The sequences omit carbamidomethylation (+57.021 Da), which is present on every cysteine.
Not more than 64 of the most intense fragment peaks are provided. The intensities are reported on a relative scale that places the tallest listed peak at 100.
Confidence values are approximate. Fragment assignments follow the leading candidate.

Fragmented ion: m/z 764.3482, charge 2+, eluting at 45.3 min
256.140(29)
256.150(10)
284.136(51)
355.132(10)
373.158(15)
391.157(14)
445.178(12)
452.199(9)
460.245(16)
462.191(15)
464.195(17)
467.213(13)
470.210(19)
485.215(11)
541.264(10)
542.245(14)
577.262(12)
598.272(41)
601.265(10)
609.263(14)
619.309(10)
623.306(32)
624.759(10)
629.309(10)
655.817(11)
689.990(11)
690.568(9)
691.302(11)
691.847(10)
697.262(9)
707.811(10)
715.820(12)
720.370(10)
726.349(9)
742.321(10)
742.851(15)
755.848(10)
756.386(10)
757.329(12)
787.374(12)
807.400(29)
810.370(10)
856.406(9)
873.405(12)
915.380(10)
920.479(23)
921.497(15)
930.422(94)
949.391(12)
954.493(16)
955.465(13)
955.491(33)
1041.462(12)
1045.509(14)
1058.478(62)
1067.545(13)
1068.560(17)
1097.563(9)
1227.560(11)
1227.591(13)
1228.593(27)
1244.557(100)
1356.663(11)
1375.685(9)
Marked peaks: [(460.245, "y4"), (623.306, "y5 +Y"), (873.405, "y7 +SY"), (930.422, "y8 +G"), (1058.478, "y9 +Q"), (1244.557, "y10 +W"), (715.820, "y11(2+) +W"), (284.136, "b2 +PW"), (470.210, "b3 +W"), (598.272, "b4 +Q"), (742.321, "b6 +GS"), (1041.462, "y9-17"), (452.199, "b3-18"), (256.140, "a2")]
Best hit: PWWQGSYYEVGR
Estimated confidence: 99%
Mods: none
Molecular formula: C73H94N18O19
Precursor error: -8.1 ppm
Intensity explained: 44%
Bond coverage: 8 of 11
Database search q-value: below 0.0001
Neutral mass: 1526.682 Da

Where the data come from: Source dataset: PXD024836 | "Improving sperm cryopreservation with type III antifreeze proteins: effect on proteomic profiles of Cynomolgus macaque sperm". Peptides were produced with trypsin as the protease. The measurements were made on timsTOF Pro.